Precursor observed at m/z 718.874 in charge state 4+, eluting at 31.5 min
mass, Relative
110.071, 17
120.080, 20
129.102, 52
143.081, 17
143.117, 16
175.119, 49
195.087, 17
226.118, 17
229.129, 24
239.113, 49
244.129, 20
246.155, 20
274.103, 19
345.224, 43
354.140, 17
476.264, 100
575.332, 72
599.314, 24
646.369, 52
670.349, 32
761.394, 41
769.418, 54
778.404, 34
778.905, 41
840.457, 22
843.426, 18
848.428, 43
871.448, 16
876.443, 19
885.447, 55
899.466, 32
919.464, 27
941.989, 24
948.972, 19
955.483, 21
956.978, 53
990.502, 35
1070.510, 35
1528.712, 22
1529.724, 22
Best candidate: IERAEAVADDETLDKLIAASDAVMVAR (confident, 99%)
PTMs: none
Intensity explained: 69%
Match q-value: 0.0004
Precursor neutral mass: 2871.467 Da
Order not shown by the fragments: I1-E5, E11-D14, K15-L16
Marked peaks: 143.081 = int AA | 175.119 = y1 | 229.129 = y2-17 | 244.129 = int DK | 246.155 = y2 | 274.103 = int ASD | 345.224 = y3 | 476.264 = y4 | 575.332 = y5 | 599.314 = b5 | 646.369 = y6 | 670.349 = b6 | 761.394 = y7 | 769.418 = b7 | 840.457 = b8 | 843.426 = b24^3+ | 848.428 = y8 | 876.443 = b25^3+ | 885.447 = b16^2+ | 919.464 = y9 | 941.989 = b17^2+ | 955.483 = b9 | 990.502 = y10 | 1070.510 = b10 | 1528.712 = b14 | 1529.724 = b14 isotope

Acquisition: Metaproteomic analysis of biological traces recovered from historical garments to identify proteins from humans, microbes and other organisms. Thirteen textile samples were analysed. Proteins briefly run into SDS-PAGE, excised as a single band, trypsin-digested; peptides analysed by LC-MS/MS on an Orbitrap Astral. Conditions of this sample: material: biological traces on historical clothing; extract: SDS-PAGE single band, trypsin digest. Proteins were digested with trypsin. The mass spectrometer was Orbitrap Astral.